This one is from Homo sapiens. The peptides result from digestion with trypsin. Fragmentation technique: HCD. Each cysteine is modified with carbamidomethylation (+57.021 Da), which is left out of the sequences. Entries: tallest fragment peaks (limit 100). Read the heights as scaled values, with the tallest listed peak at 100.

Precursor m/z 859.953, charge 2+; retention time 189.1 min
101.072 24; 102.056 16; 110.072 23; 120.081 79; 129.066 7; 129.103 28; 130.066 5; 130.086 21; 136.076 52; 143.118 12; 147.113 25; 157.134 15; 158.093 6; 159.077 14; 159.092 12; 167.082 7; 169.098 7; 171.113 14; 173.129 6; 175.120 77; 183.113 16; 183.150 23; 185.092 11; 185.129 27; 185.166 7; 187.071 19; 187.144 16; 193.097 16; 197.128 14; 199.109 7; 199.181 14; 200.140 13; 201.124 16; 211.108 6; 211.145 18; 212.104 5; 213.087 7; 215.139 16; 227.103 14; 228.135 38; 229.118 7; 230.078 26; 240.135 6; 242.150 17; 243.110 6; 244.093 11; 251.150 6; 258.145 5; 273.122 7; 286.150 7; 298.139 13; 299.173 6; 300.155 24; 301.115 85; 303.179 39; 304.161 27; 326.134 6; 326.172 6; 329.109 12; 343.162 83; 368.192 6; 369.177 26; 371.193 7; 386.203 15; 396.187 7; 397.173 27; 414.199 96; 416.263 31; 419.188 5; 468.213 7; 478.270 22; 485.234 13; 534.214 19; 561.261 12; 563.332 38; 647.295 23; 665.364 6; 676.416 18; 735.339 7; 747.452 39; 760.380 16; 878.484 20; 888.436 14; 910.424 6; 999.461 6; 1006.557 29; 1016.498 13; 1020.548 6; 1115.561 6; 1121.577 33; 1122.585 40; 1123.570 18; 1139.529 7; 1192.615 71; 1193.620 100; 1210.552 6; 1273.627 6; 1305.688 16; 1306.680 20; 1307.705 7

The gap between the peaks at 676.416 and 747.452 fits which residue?
The step is 71.036; alanine (A) has residue mass 71.037 and matches it.

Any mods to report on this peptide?
No reportable modification.

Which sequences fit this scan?
INDAIADQMALFIQR (99%)

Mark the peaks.
101.072 imm Q, 120.081 imm F, 158.093 y1-NH3, 175.120 y1, 200.140 a2, 211.108 b2-NH3, 228.135 b2, 286.150 y2-NH3, 300.155 DAI internal, 301.115 NDA internal, 303.179 y2, 326.134 b3-NH3, 343.162 b3, 371.193 DAIA internal, 386.203 a4, 396.187 b4-H2O, 397.173 b4-NH3, 414.199 b4, 416.263 y3, 563.332 y4, 676.416 y5, 747.452 y6, 1006.557 y8, 1121.577 y9, 1122.585 y9 isotope, 1192.615 y10, 1193.620 y10 isotope

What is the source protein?
Bile salt export pump (ABCB11, O95342), residues 209 to 223.

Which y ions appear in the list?
y1, y2, y3, y4, y5, y6, y8, y9 and y10.

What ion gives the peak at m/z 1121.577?
That peak, m/z 1121.577, is y9: the last 9 residues (DQMALFIQR), charge 1+.

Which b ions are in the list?
b2, b3 and b4.